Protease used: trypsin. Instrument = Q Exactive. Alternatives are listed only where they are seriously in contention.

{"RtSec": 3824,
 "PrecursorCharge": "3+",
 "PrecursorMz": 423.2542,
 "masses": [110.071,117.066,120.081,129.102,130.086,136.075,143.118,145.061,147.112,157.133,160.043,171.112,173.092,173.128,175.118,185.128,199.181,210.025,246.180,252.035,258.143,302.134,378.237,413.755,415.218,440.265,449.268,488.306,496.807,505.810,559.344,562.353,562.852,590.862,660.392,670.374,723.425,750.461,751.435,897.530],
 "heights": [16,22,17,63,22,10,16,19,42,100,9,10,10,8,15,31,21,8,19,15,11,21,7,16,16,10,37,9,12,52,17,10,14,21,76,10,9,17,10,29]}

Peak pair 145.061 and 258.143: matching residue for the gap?
The observed gap, 113.082, agrees with the residue mass of leucine or isoleucine (L/I), 113.084.

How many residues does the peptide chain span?
It contains 11 residues.

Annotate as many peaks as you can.
y1 147.112; y2 246.180; y6 750.461; y7 897.530; y7(2+) 449.268; y8(2+) 505.810; y9(2+) 562.353; y10(2+) 590.862; b2 145.061; b3 258.143; y1-H2O 129.102; y1-NH3 130.086; a2 117.066; immonium F 120.081; immonium Y 136.075; y9(2+)+i 562.852

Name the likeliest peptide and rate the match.
SGLIFYRKGVK
Conf.: almost certain
Also possible: none